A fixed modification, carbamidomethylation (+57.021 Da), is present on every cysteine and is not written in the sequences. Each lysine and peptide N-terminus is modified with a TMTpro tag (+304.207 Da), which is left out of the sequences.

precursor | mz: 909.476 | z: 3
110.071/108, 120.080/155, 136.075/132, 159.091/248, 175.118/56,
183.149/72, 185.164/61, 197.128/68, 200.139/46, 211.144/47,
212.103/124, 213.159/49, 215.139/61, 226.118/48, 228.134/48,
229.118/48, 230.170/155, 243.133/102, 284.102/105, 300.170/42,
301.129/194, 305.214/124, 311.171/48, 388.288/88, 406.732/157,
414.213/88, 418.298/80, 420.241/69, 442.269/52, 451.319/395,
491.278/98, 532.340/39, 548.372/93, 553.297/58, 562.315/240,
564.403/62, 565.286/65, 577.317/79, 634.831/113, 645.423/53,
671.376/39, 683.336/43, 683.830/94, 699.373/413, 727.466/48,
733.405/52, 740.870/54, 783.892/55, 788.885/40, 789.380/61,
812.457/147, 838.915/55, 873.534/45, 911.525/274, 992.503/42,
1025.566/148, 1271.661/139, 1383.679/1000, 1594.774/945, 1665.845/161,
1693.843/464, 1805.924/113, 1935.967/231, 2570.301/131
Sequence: DAAHLVNQDDPNVLEIWNLVF [high]
Modifications: only the fixed ones
Elemental formula: C118[13C]7H189N29[15N]2O37
Calculated monoisotopic mass: 2725.4036 Da
Matched intensity: 74%
Backbone bonds with an ion: 14 of 20
Organism: Mus musculus
Peptide ends: one end was not made by the enzyme
Order not shown by the fragments: L14-E15, I16-F21
Annotated peaks:
110.071/108 = imm H, 120.080/155 = imm F, 136.075/132 = ?, 159.091/248 = imm W, 175.118/56 = ?,
183.149/72 = ?, 185.164/61 = internal LV-CO, 197.128/68 = ?, 200.139/46 = internal NL-CO, 211.144/47 = ?,
212.103/124 = internal PN, 213.159/49 = internal LV, 215.139/61 = internal LE-CO, 226.118/48 = ?, 228.134/48 = internal NL,
229.118/48 = ?, 230.170/155 = ?, 243.133/102 = internal LE, 284.102/105 = ?, 300.170/42 = internal IW,
301.129/194 = internal WN, 305.214/124 = intact tag, 311.171/48 = internal PNV, 388.288/88 = ?, 406.732/157 = b5++,
414.213/88 = internal IWN, 418.298/80 = ?, 420.241/69 = b1+, 442.269/52 = ?, 451.319/395 = ?,
491.278/98 = b2+, 532.340/39 = ?, 548.372/93 = ?, 553.297/58 = internal PNVLE, 562.315/240 = b3+,
564.403/62 = ?, 565.286/65 = ?, 577.317/79 = b8++, 634.831/113 = b9++, 645.423/53 = ?,
671.376/39 = a4+, 683.336/43 = b10-H2O++, 683.830/94 = b10-NH3++, 699.373/413 = b4+, 727.466/48 = ?,
733.405/52 = ?, 740.870/54 = b11++, 783.892/55 = ?, 788.885/40 = b12-H2O++, 789.380/61 = b12-NH3++,
812.457/147 = b5+, 838.915/55 = b13-NH3++, 873.534/45 = ?, 911.525/274 = b6+, 992.503/42 = ?,
1025.566/148 = b7+, 1271.661/139 = ?, 1383.679/1000 = b10+, 1594.774/945 = b12+, 1665.845/161 = a13+,
1693.843/464 = b13+, 1805.924/113 = ?, 1935.967/231 = b15+, 2570.301/131 = ?

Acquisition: The analysed material came from Mus musculus. Recorded for this sample: material: chondrocytes; extract: total protein (unenriched); fraction: 03. The peptides come from proteins digested with trypsin. Note that the instrument was Orbitrap Fusion Lumos.